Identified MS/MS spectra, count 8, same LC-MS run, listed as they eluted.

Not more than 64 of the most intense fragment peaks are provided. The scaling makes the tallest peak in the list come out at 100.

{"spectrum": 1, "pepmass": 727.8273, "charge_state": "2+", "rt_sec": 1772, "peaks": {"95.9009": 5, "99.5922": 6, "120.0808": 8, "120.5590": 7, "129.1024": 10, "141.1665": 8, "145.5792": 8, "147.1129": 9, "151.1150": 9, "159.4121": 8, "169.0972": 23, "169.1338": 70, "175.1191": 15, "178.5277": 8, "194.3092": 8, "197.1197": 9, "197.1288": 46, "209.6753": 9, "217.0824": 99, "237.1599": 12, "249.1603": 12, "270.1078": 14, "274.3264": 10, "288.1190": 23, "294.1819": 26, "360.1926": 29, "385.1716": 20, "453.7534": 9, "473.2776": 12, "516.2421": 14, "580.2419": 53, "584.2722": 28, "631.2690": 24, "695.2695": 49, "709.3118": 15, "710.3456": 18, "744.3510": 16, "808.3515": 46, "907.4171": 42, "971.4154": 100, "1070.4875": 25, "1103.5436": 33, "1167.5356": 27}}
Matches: {"TDAPVYIDGDM[Oxidation]NK": "very strong"}
Precursor mass error: +0.4 ppm; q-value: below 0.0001; Stretches of unproven order: T1-D2, G9-N12
Fragment matches:
m/z 971.4154: y8
m/z 217.0824: b2
m/z 169.1338: int(PV-CO)
m/z 580.2419: y5
m/z 695.2695: y6
m/z 197.1288: int(PV)
m/z 808.3515: y7
m/z 907.4171: y8-CH4SO
m/z 1103.5436: y10-CH4SO
m/z 360.1926: int(PVY)
m/z 584.2722: y10²⁺
m/z 1167.5356: y10
m/z 1070.4875: y9
m/z 631.2690: y6-CH4SO
m/z 288.1190: b3
m/z 169.0972: int(AP)
m/z 385.1716: b4
m/z 744.3510: y7-CH4SO
m/z 516.2421: y5-CH4SO
m/z 270.1078: b3-H2O
m/z 473.2776: int(PVYI)
m/z 129.1024: y1-H2O
m/z 147.1129: y1

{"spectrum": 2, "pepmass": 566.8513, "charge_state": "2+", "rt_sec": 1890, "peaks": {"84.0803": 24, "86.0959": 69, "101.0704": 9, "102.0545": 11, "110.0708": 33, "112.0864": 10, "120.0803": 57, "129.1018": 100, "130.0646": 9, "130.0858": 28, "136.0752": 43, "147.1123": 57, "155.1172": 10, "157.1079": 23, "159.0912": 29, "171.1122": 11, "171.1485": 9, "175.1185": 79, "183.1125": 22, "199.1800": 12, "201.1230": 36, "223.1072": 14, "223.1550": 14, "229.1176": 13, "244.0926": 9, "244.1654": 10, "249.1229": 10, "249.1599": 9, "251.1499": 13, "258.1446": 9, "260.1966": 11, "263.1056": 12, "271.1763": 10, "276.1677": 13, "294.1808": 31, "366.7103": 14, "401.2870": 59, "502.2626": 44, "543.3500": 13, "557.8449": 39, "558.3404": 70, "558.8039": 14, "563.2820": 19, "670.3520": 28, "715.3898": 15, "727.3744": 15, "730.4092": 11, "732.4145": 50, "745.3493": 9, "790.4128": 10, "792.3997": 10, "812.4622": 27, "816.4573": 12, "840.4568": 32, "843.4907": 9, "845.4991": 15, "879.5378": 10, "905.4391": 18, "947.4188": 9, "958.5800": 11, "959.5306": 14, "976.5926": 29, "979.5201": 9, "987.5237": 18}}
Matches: {"RPHIIDIIR": "very strong"}
Precursor mass error: +0.3 ppm; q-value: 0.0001; Stretches of unproven order: H3-D6
Fragment matches:
m/z 175.1185: y1
m/z 558.3404: precursor-NH3²⁺
m/z 86.0959: imm(L/I)
m/z 401.2870: y3
m/z 732.4145: b6
m/z 557.8449: precursor-H2O²⁺
m/z 110.0708: imm(H)
m/z 976.5926: y8
m/z 157.1079: y1-H2O
m/z 715.3898: b6-NH3
m/z 845.4991: b7
m/z 366.7103: b6²⁺
m/z 958.5800: b8
m/z 112.0864: imm(R-NH3)
m/z 271.1763: y2-NH3
m/z 879.5378: y7

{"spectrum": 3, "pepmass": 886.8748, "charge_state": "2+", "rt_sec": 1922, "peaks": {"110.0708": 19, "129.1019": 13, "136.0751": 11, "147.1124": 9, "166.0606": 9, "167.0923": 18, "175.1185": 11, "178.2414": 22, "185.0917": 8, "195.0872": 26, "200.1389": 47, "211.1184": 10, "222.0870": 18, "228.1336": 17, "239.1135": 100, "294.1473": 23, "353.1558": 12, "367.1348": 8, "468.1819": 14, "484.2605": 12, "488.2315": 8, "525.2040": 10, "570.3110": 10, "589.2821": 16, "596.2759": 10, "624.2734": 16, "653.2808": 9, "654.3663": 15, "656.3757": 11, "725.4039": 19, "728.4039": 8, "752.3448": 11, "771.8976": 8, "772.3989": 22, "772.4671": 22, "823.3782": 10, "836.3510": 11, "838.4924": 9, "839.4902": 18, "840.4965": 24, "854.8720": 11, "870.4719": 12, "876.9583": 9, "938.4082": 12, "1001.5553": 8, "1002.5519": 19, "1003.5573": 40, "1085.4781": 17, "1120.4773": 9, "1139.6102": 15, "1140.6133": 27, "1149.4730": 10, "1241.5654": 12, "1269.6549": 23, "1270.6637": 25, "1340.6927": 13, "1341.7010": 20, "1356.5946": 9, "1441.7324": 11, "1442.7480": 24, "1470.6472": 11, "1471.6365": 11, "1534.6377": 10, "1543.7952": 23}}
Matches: {"THNEGVFDAYTDEM[Oxidation]K": "strong"}
Precursor mass error: -0.5 ppm; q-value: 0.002; Stretches of unproven order: E4-E13
Fragment matches:
m/z 239.1135: b2
m/z 294.1473: y2
m/z 110.0708: imm(H)
m/z 129.1019: y1-H2O
m/z 353.1558: b3
m/z 836.3510: y14²⁺
m/z 854.8720: precursor-CH4SO²⁺
m/z 136.0751: imm(Y)
m/z 1534.6377: y13
m/z 211.1184: a2
m/z 1356.5946: y12-CH4SO
m/z 147.1124: y1

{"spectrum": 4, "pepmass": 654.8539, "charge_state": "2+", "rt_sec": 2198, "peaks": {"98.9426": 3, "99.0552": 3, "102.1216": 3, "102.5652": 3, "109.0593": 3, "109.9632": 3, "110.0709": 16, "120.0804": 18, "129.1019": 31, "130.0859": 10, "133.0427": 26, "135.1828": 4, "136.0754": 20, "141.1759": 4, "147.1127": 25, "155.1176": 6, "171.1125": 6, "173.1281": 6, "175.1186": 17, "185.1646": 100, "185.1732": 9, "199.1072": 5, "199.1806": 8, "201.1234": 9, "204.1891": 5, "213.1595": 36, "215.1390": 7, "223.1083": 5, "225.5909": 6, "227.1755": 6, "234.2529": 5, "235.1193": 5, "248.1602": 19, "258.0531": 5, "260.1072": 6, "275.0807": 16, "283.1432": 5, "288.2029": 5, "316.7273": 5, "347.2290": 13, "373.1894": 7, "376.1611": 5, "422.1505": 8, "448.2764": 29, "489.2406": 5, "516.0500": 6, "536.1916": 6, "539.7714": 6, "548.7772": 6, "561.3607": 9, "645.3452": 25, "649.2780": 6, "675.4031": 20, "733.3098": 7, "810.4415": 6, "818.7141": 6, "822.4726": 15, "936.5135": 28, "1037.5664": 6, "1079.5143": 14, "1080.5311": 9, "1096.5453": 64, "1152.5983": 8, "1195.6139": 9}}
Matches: {"IVC[Carbamidomethyl]NFNITVTK": "very strong"}
Precursor mass error: +1.9 ppm; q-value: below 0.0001; Stretches of unproven order: none
Fragment matches:
m/z 185.1646: a2
m/z 1096.5453: y9
m/z 213.1595: b2
m/z 129.1019: y1-H2O
m/z 448.2764: y4
m/z 936.5135: y8
m/z 133.0427: imm(C(cam))
m/z 147.1127: y1
m/z 675.4031: y6
m/z 248.1602: y2
m/z 120.0804: imm(F)
m/z 275.0807: int(C[Carbamidomethyl]N)
m/z 822.4726: y7
m/z 1079.5143: y9-NH3
m/z 347.2290: y3
m/z 130.0859: y1-NH3
m/z 561.3607: y5
m/z 1195.6139: y10
m/z 201.1234: int(TV)
m/z 422.1505: int(C[Carbamidomethyl]NF)
m/z 373.1894: b3
m/z 215.1390: int(IT)
m/z 536.1916: int(C[Carbamidomethyl]NFN)
m/z 548.7772: y9²⁺
m/z 173.1281: int(TV-CO)
m/z 260.1072: int(VC[Carbamidomethyl])
m/z 539.7714: y9-H2O²⁺
m/z 376.1611: int(NFN)

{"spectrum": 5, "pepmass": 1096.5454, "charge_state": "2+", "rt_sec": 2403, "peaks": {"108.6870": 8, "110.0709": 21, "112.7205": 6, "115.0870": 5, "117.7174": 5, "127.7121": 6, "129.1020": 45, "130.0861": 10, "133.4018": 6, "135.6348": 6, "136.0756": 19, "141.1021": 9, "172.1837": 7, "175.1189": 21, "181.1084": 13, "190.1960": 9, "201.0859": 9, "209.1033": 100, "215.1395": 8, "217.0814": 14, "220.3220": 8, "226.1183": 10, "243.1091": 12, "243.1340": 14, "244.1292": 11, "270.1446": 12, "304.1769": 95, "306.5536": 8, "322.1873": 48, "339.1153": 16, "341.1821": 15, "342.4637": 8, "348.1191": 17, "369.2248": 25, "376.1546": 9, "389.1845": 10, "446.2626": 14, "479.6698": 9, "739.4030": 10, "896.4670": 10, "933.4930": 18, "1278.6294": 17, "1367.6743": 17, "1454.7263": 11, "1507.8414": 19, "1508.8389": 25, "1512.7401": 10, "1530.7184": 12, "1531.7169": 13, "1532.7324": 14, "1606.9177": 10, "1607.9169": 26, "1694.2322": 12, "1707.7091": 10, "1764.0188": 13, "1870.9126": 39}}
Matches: {"HAIPTAAYATFDGTTVEEGLK": "strong"}
Precursor mass error: -1.6 ppm; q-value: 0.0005; Protein's organism: Prevotella intermedia; Stretches of unproven order: H1-A2, P4-Y8, T10-D12, G13-E17, E18-K21
Fragment matches:
m/z 209.1033: b2
m/z 304.1769: b3-H2O
m/z 322.1873: b3
m/z 129.1020: y1-H2O
m/z 1870.9126: y18
m/z 110.0709: imm(H)
m/z 136.0756: imm(Y)
m/z 933.4930: y9
m/z 1367.6743: y13
m/z 1278.6294: y12-H2O
m/z 341.1821: int(PTAA)
m/z 446.2626: y4
m/z 181.1084: a2
m/z 270.1446: int(PTA)
m/z 244.1292: int(TAA)
m/z 896.4670: b9
m/z 1512.7401: y14-H2O
m/z 226.1183: int(TAA-H2O)
m/z 130.0861: y1-NH3

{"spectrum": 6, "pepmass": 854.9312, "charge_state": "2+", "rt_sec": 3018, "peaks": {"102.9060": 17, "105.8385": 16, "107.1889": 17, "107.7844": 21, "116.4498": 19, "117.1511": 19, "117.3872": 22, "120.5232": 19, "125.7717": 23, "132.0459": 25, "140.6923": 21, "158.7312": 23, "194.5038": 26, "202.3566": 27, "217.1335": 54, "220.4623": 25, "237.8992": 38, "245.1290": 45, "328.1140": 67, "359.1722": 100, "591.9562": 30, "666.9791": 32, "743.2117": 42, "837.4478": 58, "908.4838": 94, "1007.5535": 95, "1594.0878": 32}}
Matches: {"DDPFNIVAAQNYITK": "strong"}
Precursor mass error: +0.6 ppm; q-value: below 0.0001; Stretches of unproven order: D1-P3, F4-I6, A9-K15
Fragment matches:
m/z 359.1722: int(PFN)
m/z 1007.5535: y9
m/z 908.4838: y8
m/z 328.1140: b3
m/z 837.4478: y7

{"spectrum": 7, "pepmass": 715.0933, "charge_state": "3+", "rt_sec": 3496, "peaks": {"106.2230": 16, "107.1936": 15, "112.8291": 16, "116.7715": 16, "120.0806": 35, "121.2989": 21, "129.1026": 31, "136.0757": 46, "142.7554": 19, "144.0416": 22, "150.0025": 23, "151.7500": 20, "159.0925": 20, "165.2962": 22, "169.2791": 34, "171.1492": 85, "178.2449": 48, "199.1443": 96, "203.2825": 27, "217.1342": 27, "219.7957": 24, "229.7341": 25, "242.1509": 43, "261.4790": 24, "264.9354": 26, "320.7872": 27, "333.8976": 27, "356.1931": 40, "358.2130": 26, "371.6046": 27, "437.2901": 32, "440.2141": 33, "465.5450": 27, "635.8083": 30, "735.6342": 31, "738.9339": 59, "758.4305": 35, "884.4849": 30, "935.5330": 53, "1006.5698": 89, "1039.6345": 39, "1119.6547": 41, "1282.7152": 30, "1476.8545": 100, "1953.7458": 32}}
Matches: {"VVLQNLPFLLADTVGFIRK": "strong"}
Precursor mass error: +0.7 ppm; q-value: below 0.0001; Protein's organism: Prevotella intermedia; Stretches of unproven order: L3-L6, P7-L9, D12-K19
Fragment matches:
m/z 1476.8545: y13
m/z 199.1443: b2
m/z 1006.5698: y9
m/z 171.1492: a2
m/z 738.9339: y13²⁺
m/z 935.5330: y8
m/z 1119.6547: y10
m/z 356.1931: int(LQN)
m/z 120.0806: imm(F)
m/z 129.1026: y1-H2O
m/z 358.2130: int(LPF)

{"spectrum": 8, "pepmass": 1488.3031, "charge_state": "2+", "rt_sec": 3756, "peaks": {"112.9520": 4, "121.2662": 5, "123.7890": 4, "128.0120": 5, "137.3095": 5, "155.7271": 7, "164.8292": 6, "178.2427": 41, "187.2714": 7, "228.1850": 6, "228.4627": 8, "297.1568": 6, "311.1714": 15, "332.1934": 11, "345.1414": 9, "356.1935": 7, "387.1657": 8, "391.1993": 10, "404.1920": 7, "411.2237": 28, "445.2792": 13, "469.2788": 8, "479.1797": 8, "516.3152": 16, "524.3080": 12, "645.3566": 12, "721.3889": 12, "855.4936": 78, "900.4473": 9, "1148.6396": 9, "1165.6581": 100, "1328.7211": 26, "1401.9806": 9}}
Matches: {"LLASEQFQQVLNYLYPNVPIEAIGQK": "strong"}
Precursor mass error: +3.8 ppm; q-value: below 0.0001; Stretches of unproven order: L1-L14, P16-V18, P19-I20, G24-K26
Fragment matches:
m/z 1165.6581: y11
m/z 855.4936: y8
m/z 411.2237: int(PIEA)
m/z 1328.7211: y12
m/z 516.3152: y5
m/z 311.1714: int(PNV)
m/z 445.2792: y4
m/z 524.3080: int(PIEAI)
m/z 645.3566: y6
m/z 332.1934: y3
m/z 391.1993: int(LNY)
m/z 1148.6396: y11-NH3
m/z 900.4473: b8-NH3
m/z 345.1414: int(SEQ)
m/z 469.2788: int(QQVL)
m/z 404.1920: int(QFQ)
m/z 356.1935: int(QQV)

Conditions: The sample analysed here came from Prevotella intermedia ATCC 25611 = DSM 20706. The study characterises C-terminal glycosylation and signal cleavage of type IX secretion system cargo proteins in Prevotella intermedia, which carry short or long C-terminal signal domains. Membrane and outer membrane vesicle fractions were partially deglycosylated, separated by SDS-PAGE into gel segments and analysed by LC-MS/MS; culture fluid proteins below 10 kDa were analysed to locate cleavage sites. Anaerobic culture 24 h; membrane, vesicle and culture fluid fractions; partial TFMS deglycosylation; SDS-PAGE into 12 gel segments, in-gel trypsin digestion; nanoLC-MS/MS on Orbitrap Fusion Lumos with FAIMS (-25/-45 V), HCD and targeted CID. Experimental condition: strain: ATCC 25611; medium: brain-heart infusion and tryptic soy broth with hemin, vitamin K and cysteine; time: 24 h growth. Proteins were proteolysed with trypsin. Instrument | Orbitrap Fusion Lumos.